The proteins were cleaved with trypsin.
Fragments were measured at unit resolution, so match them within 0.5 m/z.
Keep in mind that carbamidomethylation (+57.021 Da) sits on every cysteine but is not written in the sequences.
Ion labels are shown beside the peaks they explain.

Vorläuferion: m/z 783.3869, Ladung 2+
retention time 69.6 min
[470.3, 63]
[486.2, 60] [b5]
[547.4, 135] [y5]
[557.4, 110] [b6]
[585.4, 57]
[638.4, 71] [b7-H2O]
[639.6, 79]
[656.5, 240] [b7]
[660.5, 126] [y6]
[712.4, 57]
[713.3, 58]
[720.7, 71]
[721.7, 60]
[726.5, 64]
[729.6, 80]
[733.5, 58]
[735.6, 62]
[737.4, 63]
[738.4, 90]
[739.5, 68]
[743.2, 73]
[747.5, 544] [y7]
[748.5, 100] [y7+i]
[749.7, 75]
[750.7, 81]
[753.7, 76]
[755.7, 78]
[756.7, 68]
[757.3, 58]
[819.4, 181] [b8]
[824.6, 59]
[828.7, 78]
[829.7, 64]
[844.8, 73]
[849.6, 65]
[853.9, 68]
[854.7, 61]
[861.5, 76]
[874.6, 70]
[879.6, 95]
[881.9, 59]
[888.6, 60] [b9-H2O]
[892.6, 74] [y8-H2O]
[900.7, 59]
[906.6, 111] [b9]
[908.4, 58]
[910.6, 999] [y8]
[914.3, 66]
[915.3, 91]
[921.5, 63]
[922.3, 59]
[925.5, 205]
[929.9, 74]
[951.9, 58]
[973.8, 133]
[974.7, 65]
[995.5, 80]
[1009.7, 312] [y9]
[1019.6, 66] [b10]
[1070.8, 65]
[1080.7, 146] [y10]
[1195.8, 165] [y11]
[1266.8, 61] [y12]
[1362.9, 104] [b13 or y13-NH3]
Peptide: ADLADAVYSLDDIGK
Confidence: 0.99
Calculated monoisotopic mass: 1564.7621 Da; Explained intensity: 53%; Cleavages seen: 8 of 14; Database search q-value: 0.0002; Measured neutral mass: 1564.759 Da; Stretches of unproven order: A1-L3, D11-K15